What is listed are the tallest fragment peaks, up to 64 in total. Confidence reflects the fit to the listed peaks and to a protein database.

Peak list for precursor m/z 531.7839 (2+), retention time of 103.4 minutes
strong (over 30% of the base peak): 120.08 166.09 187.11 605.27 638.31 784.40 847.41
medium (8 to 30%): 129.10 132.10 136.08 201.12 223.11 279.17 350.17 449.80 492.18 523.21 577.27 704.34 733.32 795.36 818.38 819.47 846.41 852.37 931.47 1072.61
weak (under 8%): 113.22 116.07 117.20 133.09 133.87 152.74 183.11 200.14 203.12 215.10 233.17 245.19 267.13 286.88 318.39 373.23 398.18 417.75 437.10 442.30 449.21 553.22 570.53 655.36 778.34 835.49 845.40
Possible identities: {"(pyro)-QHENIVNLL": "fairly high"}
Mods: cyclisation to pyroglutamate on the N-terminus | Chemical formula: C47H75N13O15 | Explained intensity: 17% | Bond coverage: 5 of 8 | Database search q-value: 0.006 | Protein match: Macrophage colony-stimulating factor 1 receptor (CSF1R, P07333) | Species: Homo sapiens | Precursor neutral mass: 1061.553 Da | Residues the ladder does not order: Q1-N4
What each peak is:
b5+ 605.27
b7+ 818.38
b4+ 492.18
a5+ 577.27
b6+ 704.34
b8+ 931.47
y1+ 132.10
y2+ 245.19

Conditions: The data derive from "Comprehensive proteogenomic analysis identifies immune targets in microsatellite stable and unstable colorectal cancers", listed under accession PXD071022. Biological source: Homo sapiens. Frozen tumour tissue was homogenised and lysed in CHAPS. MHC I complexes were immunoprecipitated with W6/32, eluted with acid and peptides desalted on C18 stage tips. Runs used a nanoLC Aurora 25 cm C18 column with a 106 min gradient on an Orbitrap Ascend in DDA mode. The sample: material: primary tumor tissue (colon); clinical group: colorectal adenocarcinoma; extract: HLA class I peptides (W6/32 immunoprecipitation). Enzyme field: none; sample not digested. MS used: Orbitrap Ascend.